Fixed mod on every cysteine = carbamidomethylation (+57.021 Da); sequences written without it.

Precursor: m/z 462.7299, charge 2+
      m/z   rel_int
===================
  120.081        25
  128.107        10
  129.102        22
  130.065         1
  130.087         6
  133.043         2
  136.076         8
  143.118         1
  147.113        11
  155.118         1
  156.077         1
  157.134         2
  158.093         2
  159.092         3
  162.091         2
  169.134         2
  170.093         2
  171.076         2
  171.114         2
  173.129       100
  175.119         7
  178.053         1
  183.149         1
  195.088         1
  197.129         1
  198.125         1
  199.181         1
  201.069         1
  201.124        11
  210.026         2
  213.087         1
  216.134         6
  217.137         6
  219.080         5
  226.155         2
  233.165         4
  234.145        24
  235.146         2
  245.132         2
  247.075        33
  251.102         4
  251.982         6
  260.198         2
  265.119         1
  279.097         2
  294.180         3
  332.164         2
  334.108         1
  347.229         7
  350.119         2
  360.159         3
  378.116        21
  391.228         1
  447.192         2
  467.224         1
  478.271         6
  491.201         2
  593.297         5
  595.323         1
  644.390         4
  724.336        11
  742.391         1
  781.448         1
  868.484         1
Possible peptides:
1) SIMDMISK (99%)
Formula: C38H69N9O13S2; Calculated monoisotopic mass: 923.4456 Da; Mass error: -0.4 ppm; Protein's organism: Treponema denticola; Neutral mass: 923.445 Da
Labelled peaks: y1 = 147.11, y2 = 234.15, y3 = 347.23, y4 = 478.27, y5 = 593.30, y6 = 724.34, b2 = 201.12, b3 = 332.16, b4 = 447.19, y1-H2O = 129.10, y1-NH3 = 130.09, y2-H2O = 216.13, a2 = 173.13, IM-CO internal = 217.14, MD-CO internal = 219.08, IM internal = 245.13, MD internal = 247.08, IMD internal = 360.16, MDM internal = 378.12, IMDM internal = 491.20

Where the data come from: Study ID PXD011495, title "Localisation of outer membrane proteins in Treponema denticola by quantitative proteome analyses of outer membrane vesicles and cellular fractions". Taxonomy: Treponema denticola ATCC 35405. Experimental condition: strain: ATCC 35405. Cleaved with trypsin. Which instrument and fragmentation? Q Exactive and HCD.